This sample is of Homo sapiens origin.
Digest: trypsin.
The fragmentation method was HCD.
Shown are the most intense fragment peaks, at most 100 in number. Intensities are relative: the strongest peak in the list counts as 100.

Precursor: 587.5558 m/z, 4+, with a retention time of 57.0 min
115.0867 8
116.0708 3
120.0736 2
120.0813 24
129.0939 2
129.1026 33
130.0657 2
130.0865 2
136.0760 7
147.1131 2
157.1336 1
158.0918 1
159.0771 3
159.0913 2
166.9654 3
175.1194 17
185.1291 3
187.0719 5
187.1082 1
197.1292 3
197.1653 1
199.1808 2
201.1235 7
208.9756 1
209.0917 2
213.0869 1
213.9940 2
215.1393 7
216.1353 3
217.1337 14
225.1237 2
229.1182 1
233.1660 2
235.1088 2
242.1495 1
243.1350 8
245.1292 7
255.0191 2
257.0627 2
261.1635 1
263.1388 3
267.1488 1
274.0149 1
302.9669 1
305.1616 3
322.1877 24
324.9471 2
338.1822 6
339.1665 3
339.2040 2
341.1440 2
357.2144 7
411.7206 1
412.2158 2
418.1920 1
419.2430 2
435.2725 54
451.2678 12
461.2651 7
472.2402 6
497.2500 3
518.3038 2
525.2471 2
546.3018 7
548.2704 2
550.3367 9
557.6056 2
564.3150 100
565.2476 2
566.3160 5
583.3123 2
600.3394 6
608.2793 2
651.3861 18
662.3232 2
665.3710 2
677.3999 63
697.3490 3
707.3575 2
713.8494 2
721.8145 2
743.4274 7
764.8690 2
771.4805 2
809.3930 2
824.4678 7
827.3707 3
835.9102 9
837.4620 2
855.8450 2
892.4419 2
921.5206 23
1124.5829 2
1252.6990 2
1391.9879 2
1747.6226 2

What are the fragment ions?
175.12 y1 +R
322.19 y2 +F
435.27 y3 +I
564.32 y4 +E
677.40 y5 +L
339.20 y5²⁺
824.47 y6 +F
921.52 y7 +P
461.27 y7²⁺
357.21 b3 +KLD
472.24 b4 +D
600.34 b5 +K
713.85 b12²⁺
835.91 b14²⁺ +PF
557.61 b14³⁺
158.09 y1-NH3
305.16 y2-NH3
546.30 y4-H2O
583.31 b5-NH3
697.35 b6-H2O
201.12 LD-CO internal
213.09 DP internal
215.14 LE-CO internal
216.14 SK internal
217.13 PF-CO internal
225.12 LE-H2O internal
229.12 LD internal
235.11 FS internal
243.14 LE internal
245.13 PF internal
418.19 SKSD internal
120.08 immonium F

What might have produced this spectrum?
KLDDKDFFSKSDPFLEIFR
Reliability: 0.99

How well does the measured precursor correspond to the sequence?
Using the theoretical m/z of 587.5547, one obtains an error of +1.9 ppm.

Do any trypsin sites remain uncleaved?
n = 3; after K1, K5 and K10.

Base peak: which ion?
The ion at m/z 564.3150 is y4, corresponding to the last 4 residues (EIFR), charge 1+.